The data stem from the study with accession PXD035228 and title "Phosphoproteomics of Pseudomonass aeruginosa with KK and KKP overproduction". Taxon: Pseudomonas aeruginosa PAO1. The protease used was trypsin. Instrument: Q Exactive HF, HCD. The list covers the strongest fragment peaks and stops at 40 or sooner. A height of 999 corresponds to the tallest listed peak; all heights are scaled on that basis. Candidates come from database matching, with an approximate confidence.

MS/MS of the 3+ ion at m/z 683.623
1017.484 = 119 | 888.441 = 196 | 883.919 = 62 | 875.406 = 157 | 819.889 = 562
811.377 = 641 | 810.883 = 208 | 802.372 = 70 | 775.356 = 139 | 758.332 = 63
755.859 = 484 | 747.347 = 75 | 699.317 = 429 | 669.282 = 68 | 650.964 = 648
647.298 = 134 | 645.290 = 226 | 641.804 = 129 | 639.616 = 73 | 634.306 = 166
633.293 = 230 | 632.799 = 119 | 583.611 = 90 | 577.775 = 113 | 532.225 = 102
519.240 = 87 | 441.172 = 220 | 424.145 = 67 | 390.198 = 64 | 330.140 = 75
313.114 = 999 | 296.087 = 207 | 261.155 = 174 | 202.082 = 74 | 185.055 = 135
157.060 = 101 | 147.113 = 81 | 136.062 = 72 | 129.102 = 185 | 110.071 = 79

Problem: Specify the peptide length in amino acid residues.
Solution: It contains 16 residues.

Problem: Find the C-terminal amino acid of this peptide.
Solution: K, that is, lysine.

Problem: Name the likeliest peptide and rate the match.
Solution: S[Phospho]DQQLDQHELQQEENK (0.99)

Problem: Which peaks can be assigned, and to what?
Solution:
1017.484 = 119 y8 | 888.441 = 196 y7 | 883.919 = 62 y14^2+ | 875.406 = 157 y14-NH3^2+ | 819.889 = 562 y13^2+
811.377 = 641 y13-NH3^2+ | 810.883 = 208 y13-H2O^2+ | 802.372 = 70 unknown | 775.356 = 139 y6 | 758.332 = 63 y6-NH3
755.859 = 484 y12^2+ | 747.347 = 75 y12-NH3^2+ | 699.317 = 429 y11^2+ | 669.282 = 68 b6-H3PO4 | 650.964 = 648 precursor-H3PO4^3+
647.298 = 134 y5 | 645.290 = 226 unknown | 641.804 = 129 y10^2+ | 639.616 = 73 unknown | 634.306 = 166 unknown
633.293 = 230 y10-NH3^2+ | 632.799 = 119 y10-H2O^2+ | 583.611 = 90 unknown | 577.775 = 113 y9^2+ | 532.225 = 102 b9-H3PO4^2+
519.240 = 87 y4 | 441.172 = 220 b4-H3PO4 | 424.145 = 67 unknown | 390.198 = 64 y3 | 330.140 = 75 unknown
313.114 = 999 b3-H3PO4 | 296.087 = 207 unknown | 261.155 = 174 y2 | 202.082 = 74 unknown | 185.055 = 135 b2-H3PO4
157.060 = 101 unknown | 147.113 = 81 y1 | 136.062 = 72 unknown | 129.102 = 185 y1-H2O | 110.071 = 79 Imm-H

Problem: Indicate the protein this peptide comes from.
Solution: Lysine--tRNA ligase (lysS, Q9HXU0), residues 2 to 17.